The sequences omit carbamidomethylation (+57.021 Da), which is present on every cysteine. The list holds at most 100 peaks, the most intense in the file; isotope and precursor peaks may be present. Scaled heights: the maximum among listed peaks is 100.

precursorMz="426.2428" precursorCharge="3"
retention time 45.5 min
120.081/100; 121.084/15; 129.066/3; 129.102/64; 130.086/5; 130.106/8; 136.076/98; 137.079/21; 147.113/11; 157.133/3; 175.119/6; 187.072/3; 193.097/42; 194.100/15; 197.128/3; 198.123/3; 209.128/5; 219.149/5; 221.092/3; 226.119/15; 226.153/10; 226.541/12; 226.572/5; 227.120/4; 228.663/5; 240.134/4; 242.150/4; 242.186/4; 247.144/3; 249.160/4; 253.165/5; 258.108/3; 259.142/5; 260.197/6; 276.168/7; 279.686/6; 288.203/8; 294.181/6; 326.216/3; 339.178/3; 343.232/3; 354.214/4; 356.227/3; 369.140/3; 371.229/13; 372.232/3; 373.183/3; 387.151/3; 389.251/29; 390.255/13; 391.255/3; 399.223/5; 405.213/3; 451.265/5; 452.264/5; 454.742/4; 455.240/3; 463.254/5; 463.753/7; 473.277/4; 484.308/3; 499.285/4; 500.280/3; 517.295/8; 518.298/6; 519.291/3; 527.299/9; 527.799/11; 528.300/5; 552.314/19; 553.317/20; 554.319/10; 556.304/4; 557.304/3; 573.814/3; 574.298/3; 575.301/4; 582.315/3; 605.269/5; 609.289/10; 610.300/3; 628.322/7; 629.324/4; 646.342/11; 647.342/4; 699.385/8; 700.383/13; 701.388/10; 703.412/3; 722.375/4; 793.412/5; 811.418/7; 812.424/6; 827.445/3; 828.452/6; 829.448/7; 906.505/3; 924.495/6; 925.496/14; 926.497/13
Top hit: IKEIFEEQLK - 0.99
Modified residues: none
Theoretical neutral mass: 1275.7075 Da
Share of listed intensity explained: 33%
Source protein: Alpha/beta hydrolase (Ferpe_1221, H9UCR6)
Protein positions: 220-229
Protein's organism: Fervidobacterium pennivorans
Precursor neutral mass: 1275.707 Da
Labelled peaks: 120.081 = F immonium, 121.084 = F immonium+i, 129.102 = y1-H2O, 130.086 = y1-NH3, 130.106 = y1-H2O+i, 147.113 = y1, 242.186 = b2, 260.197 = y2, 343.232 = a3, 369.140 = internal EEQ-H2O, 371.229 = b3, 372.232 = b3+i, 387.151 = internal EEQ, 484.308 = b4, 499.285 = y4-H2O, 500.280 = y4-NH3, 517.295 = y4, 518.298 = internal KEIF, 573.814 = y9-NH3^2, 582.315 = y9^2, 628.322 = y5-H2O, 629.324 = y5-H2O+i, 646.342 = y5, 647.342 = y5+i, 793.412 = y6, 906.505 = y7

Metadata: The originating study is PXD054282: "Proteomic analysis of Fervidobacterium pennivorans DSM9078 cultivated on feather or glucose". The origin of the sample is Fervidobacterium pennivorans DSM 9078. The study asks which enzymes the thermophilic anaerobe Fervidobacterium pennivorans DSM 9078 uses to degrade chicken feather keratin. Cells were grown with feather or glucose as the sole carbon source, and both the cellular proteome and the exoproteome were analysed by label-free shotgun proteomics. The sample: strain: DSM 9078; genome: CP003260. The digesting enzyme was trypsin. Run on Orbitrap Exploris 480.